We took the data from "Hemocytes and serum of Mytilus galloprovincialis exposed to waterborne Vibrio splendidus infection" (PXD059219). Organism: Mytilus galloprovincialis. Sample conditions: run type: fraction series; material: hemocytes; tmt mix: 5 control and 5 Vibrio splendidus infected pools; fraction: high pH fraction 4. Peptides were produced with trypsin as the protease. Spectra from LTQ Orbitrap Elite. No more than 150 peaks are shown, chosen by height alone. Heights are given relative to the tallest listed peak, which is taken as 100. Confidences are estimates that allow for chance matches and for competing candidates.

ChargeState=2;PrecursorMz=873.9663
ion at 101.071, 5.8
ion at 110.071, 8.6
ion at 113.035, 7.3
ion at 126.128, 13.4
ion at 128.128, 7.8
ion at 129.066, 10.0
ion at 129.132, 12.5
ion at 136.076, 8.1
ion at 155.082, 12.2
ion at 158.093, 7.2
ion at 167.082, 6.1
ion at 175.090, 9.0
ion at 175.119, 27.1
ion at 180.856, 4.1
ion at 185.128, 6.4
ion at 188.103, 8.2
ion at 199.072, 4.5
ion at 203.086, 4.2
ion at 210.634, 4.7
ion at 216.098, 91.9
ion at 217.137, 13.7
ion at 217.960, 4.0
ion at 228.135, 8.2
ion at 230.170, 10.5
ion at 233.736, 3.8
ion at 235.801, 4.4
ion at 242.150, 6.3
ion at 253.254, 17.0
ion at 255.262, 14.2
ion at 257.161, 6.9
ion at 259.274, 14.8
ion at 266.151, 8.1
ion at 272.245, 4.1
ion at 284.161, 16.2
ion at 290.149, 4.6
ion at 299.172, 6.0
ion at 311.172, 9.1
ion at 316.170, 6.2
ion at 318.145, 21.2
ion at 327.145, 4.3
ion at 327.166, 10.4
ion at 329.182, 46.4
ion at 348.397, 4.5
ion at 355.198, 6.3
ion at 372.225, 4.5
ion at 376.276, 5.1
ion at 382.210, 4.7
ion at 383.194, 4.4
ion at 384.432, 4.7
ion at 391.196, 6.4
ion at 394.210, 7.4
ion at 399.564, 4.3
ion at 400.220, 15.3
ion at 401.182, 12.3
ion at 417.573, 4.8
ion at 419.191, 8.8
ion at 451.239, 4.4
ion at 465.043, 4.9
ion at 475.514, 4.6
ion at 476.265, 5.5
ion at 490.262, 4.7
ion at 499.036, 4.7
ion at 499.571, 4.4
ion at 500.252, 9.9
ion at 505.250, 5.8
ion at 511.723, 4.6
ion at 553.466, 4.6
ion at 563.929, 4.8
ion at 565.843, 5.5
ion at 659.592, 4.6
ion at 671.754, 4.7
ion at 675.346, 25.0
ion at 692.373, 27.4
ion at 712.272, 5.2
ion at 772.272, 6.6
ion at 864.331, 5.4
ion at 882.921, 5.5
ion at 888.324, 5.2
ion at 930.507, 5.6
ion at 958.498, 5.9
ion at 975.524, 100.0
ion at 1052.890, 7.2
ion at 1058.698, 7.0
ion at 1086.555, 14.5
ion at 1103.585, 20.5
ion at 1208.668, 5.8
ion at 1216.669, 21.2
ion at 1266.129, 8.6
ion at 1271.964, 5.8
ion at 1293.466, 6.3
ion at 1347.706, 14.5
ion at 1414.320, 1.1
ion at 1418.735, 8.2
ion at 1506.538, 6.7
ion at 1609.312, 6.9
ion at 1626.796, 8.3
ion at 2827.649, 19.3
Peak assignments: 175.12 [y1 +R], 692.37 [y6], 975.52 [y9 +PSV], 1103.59 [y10 +Q], 1216.67 [y11 +L], 1347.71 [y12 +M], 1418.74 [y13 +A], 216.10 [b2 +TN], 329.18 [b3 +L], 400.22 [b4 +A], 158.09 [y1-NH3], 257.16 [y2-NH3], 675.35 [y6-NH3], 958.50 [y9-NH3], 1086.56 [y10-NH3], 199.07 [b2-NH3], 311.17 [b3-H2O], 382.21 [b4-H2O], 383.19 [b4-NH3], 188.10 [a2], 372.23 [a4], 155.08 [int PG], 175.09 [int AM-CO], 185.13 [int LA], 203.09 [int AM], 228.14 [int NL], 242.15 [int LQ], 266.15 [int PSV-H2O], 284.16 [int PSV], 299.17 [int NLA], 316.17 [int LAM], 318.15 [int PGY], 419.19 [int PGYT], 101.07 [imm(Q)], 136.08 [imm(Y)], 126.13 [tag reporter], 128.13 [tag reporter], 129.13 [tag reporter]
Peptide candidates:
#1 TNLAMLQPSVPGYTVR [near certain]
PTMs: none | Formula: C77H127N21O23S | Monoisotopic mass: 1745.9134 Da | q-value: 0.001 | Protein match: phosphoenolpyruvate carboxykinase (GTP) (MGAL_10B018446, A0A8B6CG53) | Observed mass: 1745.918 Da | Residues whose order the peaks leave open: T1-N2, P8-V10, P11-V15